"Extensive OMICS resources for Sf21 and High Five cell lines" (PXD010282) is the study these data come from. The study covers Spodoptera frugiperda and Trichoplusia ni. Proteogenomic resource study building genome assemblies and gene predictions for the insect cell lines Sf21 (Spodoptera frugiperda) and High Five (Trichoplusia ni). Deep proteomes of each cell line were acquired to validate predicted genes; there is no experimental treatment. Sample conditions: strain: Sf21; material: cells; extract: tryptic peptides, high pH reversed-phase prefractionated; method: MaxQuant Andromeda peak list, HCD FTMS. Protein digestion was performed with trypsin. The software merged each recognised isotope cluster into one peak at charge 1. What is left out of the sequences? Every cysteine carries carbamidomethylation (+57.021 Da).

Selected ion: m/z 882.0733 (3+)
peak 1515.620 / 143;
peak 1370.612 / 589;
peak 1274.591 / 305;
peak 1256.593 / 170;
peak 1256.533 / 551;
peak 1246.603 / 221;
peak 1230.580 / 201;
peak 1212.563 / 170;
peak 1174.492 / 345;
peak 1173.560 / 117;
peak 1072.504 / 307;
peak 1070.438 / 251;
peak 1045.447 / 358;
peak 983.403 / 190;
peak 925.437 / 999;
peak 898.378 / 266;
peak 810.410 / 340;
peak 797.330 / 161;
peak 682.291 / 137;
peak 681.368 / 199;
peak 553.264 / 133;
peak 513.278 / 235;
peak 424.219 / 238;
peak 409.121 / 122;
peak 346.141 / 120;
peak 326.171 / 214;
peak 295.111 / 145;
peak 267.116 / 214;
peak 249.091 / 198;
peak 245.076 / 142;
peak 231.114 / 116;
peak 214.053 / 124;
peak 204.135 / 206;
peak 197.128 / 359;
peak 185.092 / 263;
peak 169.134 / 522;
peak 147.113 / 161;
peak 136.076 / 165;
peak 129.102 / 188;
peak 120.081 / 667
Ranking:
1) LRENPAEDFTTPVEFTDEEGYGK	50%
2) IRENPAEDFTTPVEFTDEEGYGK	50%
Mass alone cannot separate the I and L versions.
Neutral mass: 2643.198 Da
Ions assigned (best match):
ion	m/z
y_1	147.113
y_2	204.135
y_4	424.219
y_5	553.264
y_7	797.330
y_8	898.378
y_9	1045.447
y_10	1174.492
y_12	1370.612
b_4	513.278
b_6	681.368
b_7	810.410
b_8	925.437
b_9	1072.504
b_10	1173.560
b_11	1274.591
y_1-H2O	129.102
y_11-NH3	1256.533
b_11-H2O	1256.593
a_11	1246.603
internal PV-CO	169.134
internal PV	197.128
internal ED	245.076
internal PVE	326.171
imm(F)	120.081
imm(Y)	136.076